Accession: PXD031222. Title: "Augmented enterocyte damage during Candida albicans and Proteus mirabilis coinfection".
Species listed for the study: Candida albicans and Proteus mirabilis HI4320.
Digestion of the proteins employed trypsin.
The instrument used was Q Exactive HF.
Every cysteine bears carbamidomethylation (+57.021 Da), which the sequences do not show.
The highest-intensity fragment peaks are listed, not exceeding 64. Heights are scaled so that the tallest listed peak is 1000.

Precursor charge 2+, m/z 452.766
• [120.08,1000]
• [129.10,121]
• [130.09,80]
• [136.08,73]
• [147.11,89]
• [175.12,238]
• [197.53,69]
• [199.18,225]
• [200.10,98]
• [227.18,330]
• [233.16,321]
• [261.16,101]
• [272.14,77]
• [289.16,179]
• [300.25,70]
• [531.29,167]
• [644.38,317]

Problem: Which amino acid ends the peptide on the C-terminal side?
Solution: Arginine, i.e. R.

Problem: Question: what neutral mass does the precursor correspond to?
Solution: 903.517 Da, the result of (m/z minus 1.00728) times 2.

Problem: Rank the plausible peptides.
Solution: LFILENR
Conf.: 0.98
Alternatives: n/a

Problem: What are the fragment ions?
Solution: F immonium 120.08, internal-IL 227.18, a2 233.16, y1 175.12, internal-IL-28 199.18, y2 289.16, y4 531.29, b2 261.16, y2-17 272.14

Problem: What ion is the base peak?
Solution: The m/z 120.08 peak is F immonium, meaning the immonium ion of phenylalanine.

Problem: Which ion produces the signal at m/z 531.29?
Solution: The identity of the m/z 531.29 peak is y4: the last 4 residues (LENR), charge 1+.

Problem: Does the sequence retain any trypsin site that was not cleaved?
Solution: There are none.

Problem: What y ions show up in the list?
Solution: y1, y2 and y4.